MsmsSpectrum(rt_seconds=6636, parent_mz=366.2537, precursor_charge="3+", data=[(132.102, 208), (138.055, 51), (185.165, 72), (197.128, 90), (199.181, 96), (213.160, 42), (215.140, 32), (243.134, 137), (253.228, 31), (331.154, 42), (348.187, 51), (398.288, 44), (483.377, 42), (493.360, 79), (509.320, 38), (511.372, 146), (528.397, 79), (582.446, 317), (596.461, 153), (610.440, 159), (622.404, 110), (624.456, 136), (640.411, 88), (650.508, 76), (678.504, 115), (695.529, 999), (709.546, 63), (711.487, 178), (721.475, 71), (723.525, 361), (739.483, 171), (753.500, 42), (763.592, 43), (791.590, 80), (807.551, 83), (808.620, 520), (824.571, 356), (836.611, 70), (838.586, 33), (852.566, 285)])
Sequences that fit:
  RLKLVLLEL | 75%
  LRKLVLEII | 15%
Identified fragments, assuming the first: 132.102 [y1] | 243.134 [y2-H2O] | 398.288 [b3] | 483.377 [a4] | 493.360 [b4-H2O] | 511.372 [b4] | 582.446 [a5] | 610.440 [b5] | 695.529 [a6] | 723.525 [b6] | 836.611 [b7]

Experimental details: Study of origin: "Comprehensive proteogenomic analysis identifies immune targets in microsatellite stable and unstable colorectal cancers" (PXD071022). The sample under study is from Homo sapiens. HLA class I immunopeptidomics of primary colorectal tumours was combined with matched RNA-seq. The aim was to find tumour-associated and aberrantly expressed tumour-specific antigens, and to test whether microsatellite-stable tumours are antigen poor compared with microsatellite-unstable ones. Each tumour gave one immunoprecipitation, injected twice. Sample details: material: primary tumor tissue (colon); clinical group: colorectal adenocarcinoma; extract: HLA class I peptides (W6/32 immunoprecipitation). Which protease was used? None; the peptides were measured undigested. Mass spectrometer used: Orbitrap Ascend.